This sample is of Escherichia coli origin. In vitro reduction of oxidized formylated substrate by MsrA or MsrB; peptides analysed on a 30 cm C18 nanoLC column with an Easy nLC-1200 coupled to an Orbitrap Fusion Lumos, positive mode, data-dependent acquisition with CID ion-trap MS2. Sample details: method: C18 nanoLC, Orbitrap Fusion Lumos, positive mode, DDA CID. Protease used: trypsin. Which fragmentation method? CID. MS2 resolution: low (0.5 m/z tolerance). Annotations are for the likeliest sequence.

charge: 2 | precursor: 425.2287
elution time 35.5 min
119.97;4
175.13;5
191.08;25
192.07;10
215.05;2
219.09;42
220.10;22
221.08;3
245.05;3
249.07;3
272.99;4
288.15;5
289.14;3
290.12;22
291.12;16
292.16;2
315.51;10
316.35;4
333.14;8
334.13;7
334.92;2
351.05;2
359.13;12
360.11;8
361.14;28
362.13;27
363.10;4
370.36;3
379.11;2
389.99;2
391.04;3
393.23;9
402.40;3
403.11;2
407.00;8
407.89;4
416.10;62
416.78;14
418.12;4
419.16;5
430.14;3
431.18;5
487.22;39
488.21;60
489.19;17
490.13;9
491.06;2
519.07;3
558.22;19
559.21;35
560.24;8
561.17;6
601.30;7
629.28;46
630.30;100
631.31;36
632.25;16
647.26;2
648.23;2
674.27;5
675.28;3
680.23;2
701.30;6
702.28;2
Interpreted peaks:
m/z 175.13: y1+ +R
m/z 288.15: y2+ +I
m/z 359.13: y3+ +A
m/z 488.21: y4+ +E
m/z 601.30: y5+ +L
m/z 249.07: b2+ +M[+15.9949]T
m/z 119.97: a1+
m/z 416.10: precursor-H2O++
m/z 489.19: y4+ 13C
Putative peptide: M[+15.9949]TLEAIR (prob. 0.99)
Elemental formula: C35H64N10O12S | Mass error: +0.3 ppm | Bonds covered: 5 of 6 | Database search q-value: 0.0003 | Species: Escherichia coli